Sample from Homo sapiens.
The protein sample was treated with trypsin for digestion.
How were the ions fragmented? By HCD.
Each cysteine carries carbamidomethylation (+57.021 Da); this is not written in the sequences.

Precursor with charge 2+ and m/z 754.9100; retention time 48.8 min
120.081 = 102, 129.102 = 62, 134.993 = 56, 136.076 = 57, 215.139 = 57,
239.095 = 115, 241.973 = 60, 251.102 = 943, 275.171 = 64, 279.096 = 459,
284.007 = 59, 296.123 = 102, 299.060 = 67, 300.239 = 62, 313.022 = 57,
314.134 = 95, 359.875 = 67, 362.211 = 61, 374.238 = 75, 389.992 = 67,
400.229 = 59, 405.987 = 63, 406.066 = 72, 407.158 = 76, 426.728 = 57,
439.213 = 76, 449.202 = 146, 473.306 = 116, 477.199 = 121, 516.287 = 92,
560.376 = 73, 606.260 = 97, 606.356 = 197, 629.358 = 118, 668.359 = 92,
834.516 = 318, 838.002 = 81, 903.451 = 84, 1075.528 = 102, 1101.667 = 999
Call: DYQPGITFIVVQK as its M+1 isotope
P(correct): 0.90
Formula: C71H110N16O20; Matched intensity: 62%; Backbone bonds with an ion: 6 of 12; Organism: Homo sapiens; Precursor neutral mass: 1507.805 Da (M+1 peak); Residues the ladder does not order: D1-Y2, P4-I6, T7-I9, Q12-K13
Fragment assignments: imm F = 120.08, y1-18 = 129.10, imm Y = 136.08, int(IT) = 215.14, a2 = 251.10, y2 = 275.17, b2 = 279.10, y3 = 374.24, b3 = 407.16, y4 = 473.31, y11-18^2+ = 606.36, y7 = 834.52, y10 = 1101.67